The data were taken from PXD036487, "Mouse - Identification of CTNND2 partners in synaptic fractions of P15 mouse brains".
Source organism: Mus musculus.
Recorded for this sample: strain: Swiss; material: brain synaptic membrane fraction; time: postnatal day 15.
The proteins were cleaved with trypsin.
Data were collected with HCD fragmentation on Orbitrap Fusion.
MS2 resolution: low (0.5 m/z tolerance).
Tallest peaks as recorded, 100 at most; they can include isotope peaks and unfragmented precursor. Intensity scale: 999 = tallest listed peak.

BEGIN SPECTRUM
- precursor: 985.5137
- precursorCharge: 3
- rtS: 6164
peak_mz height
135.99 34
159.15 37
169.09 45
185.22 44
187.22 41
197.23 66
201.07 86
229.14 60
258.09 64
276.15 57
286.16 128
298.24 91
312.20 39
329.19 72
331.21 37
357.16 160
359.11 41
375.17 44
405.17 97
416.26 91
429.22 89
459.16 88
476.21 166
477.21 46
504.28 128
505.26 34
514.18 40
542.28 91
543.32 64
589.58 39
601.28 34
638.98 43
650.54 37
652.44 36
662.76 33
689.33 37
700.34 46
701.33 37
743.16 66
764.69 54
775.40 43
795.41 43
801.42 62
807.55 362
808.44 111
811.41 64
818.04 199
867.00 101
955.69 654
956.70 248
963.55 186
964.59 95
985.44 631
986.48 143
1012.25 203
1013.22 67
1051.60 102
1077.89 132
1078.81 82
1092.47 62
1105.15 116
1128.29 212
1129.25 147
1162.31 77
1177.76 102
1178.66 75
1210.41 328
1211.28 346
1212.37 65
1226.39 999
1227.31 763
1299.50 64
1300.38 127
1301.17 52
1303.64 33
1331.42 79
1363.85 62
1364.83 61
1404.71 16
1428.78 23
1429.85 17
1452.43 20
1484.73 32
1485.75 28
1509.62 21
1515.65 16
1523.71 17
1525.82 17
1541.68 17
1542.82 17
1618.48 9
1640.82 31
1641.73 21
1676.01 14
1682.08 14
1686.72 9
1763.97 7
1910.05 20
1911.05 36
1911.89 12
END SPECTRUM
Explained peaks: 197.23 y3²⁺, 201.07 a2, 229.14 b2, 258.09 a3, 276.15 y2-H2O, 286.16 b3, 329.19 a4, 357.16 b4, 476.21 a5, 504.28 b5, 601.28 b6, 650.54 y5, 700.34 b7, 743.16 y13²⁺, 764.69 b16²⁺, 801.42 b8, 818.04 y23³⁺, 867.00 y24³⁺, 955.69 y18²⁺, 1012.25 y19²⁺, 1077.89 y20²⁺, 1128.29 y21²⁺, 1177.76 y22²⁺, 1226.39 y23²⁺, 1331.42 b26²⁺, 1363.85 y26²⁺, 1484.73 y13, 1485.75 y13+i, 1640.82 y15, 1641.73 y15+i, 1910.05 y18
Candidate sequences:
1. VEGAFPVTMLPGDGVGPELMHAVKEVFK | 99%
Modifications: none
Formula: C135H212N32O38S2
Error: +3.8 ppm
Share of listed intensity explained: 41%
Cleavages seen: 15 of 27
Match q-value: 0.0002
Source protein: Isocitrate dehydrogenase [NAD] subunit, mitochondrial (Idh3b, Q91VA7)
Location: 44-71
Precursor neutral mass: 2953.519 Da
Order not shown by the fragments: V1-E2, P11-D13, G14-V15, P17-V23, K24-E25, F27-K28